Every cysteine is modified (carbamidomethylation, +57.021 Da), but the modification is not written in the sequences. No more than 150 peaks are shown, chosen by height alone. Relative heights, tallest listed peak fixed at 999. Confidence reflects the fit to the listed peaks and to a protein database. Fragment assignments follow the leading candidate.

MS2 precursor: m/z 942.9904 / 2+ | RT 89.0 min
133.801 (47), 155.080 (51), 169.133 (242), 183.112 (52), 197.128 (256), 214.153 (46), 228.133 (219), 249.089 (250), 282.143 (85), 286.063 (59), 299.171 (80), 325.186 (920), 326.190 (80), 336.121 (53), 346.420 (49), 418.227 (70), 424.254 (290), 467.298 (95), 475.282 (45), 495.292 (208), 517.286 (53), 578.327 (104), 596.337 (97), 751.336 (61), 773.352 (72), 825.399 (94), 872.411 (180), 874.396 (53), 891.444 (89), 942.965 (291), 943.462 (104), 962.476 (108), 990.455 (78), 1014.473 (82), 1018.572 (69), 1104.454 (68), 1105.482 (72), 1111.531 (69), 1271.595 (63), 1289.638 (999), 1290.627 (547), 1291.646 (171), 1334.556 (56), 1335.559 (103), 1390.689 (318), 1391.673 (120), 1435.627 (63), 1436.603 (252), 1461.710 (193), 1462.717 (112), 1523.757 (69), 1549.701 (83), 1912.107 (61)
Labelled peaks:
  169.133 a(2)
  197.128 b(2)
  228.133 internal VQ
  299.171 internal QVA
  325.186 b(3)
  326.190 b(3) M+1
  418.227 y(4)
  424.254 b(4)
  467.298 a(5)
  495.292 b(5)
  578.327 b(6)-H2O
  596.337 b(6)
  891.444 y(9)
  962.476 y(10)
  1289.638 y(13)
  1390.689 y(14)
  1461.710 y(15)
  1462.717 y(15) M+1
Matches:
  PVQVATPMVASSEAVAAEK | 0.90
PTMs: none
Precursor error: -0.0 ppm
Intensity explained: 55%
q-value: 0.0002
Organism: Mus musculus
Order not fixed by the main ion series: P1-V2, P7-V9, S11-V15, A16-K19

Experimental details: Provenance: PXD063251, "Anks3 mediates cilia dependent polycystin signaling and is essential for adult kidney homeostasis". Sample source (organism): Mus musculus. Conditions of this sample: strain: Pkd1 flox/flox; Pax8rtTA; TetOCre; material: primary kidney cell culture; extract: anti-Anks3 immunoprecipitate, 75 kDa gel band. The proteins were cleaved with trypsin. The measurements were made on Q Exactive Plus.